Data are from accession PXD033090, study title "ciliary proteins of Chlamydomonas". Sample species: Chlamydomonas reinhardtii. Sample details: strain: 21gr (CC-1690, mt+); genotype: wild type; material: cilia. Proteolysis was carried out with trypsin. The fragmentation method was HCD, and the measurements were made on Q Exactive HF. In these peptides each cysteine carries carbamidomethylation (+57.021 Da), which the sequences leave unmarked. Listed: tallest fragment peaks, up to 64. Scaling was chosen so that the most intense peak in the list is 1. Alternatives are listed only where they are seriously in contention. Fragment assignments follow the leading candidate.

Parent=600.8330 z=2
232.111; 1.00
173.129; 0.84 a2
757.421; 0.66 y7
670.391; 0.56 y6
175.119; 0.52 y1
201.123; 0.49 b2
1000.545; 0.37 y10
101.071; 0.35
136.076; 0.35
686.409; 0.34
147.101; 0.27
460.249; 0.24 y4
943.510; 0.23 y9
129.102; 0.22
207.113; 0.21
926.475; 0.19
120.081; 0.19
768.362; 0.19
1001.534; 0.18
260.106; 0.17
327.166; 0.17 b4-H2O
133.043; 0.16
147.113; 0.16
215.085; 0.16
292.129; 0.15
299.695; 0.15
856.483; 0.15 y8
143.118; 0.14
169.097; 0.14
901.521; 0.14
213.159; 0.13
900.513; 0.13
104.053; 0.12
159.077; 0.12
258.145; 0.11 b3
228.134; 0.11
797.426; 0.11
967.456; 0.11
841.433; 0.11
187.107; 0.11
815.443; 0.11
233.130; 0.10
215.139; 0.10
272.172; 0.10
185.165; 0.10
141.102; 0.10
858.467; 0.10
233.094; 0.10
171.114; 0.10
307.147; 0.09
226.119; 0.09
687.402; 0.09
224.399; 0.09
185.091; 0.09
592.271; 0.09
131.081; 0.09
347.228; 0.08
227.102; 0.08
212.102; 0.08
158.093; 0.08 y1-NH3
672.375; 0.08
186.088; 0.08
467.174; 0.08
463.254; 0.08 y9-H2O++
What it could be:
* SLGSVSPLPSTR | 99%
Molecular formula: C51H89N15O18 | Theoretical neutral mass: 1199.6510 Da | Bond coverage: 7 of 11 | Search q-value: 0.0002 | Protein: TmcB/TmcC TPR repeats domain-containing protein (CHLRE_01g003950v5, A0A2K3E4X2) | Residues: 2112-2123 | Taxon: Chlamydomonas reinhardtii